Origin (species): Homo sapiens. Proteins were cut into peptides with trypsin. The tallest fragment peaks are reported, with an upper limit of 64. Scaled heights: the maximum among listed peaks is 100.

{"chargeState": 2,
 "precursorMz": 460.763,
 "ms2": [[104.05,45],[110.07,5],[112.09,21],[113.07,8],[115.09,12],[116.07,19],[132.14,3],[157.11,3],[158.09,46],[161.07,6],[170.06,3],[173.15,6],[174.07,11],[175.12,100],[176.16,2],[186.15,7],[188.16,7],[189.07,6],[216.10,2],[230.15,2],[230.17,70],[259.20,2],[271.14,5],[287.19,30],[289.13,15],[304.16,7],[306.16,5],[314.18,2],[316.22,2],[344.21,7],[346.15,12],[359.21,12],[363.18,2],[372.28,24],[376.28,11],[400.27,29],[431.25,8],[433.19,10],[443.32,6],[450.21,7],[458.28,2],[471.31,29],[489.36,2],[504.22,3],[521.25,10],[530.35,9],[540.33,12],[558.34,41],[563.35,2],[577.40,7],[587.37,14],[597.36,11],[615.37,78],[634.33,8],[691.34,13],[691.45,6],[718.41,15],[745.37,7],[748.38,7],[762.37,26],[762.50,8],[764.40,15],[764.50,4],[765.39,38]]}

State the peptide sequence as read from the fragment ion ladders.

The neutral mass calculated from the precursor m/z 460.763 and charge 2+ is 919.511 Da.

Starting from water plus a proton (19.018), the y series reads from the C-terminus:
y1 175.12: +156.10 = R
y2 306.16: +131.04 = M
y3 363.18: +57.02 = G
y4 450.21: +87.03 = S
y5 521.25: +71.04 = A
y6 634.33: +113.08 = L/I
Last y -> MH+ (whole peptide): 286.19 = G with the terminal +229.16

Take a proton (1.007) as the start and read the b series from the N-terminus:
b1 287.19: +286.18 = G with the terminal +229.16
b2 400.27: +113.08 = L/I
b3 471.31: +71.04 = A
b4 558.34: +87.03 = S
b5 615.37: +57.03 = G
Interval from the last b ion to the full peptide (MH+ less H2O): 287.14 = perhaps M + R, or T + W (order unknown)

Record: peptide [TMT6plex]-GIASGMR, matched; mass 919.511 Da, calculated. The ladders do not distinguish L from I.

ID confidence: secure
Interpreted peaks:
y1 175.12
y2 306.16
y3 363.18
y4 450.21
y5 521.25
y6 634.33
b1 287.19
b2 400.27
b3 471.31
b4 558.34
b5 615.37
y1-H2O 157.11
y1-NH3 158.09
y2-NH3 289.13
y3-NH3 346.15
y5-NH3 504.22
b4-H2O 540.33
b5-H2O 597.36
a1 259.20
a2 372.28
a3 443.32
a4 530.35
a5 587.37
int GM-CO 161.07
int GM 189.07
int ASG 216.10
Imm-M 104.05
Imm-R-NH3 112.09
tag ion 230.17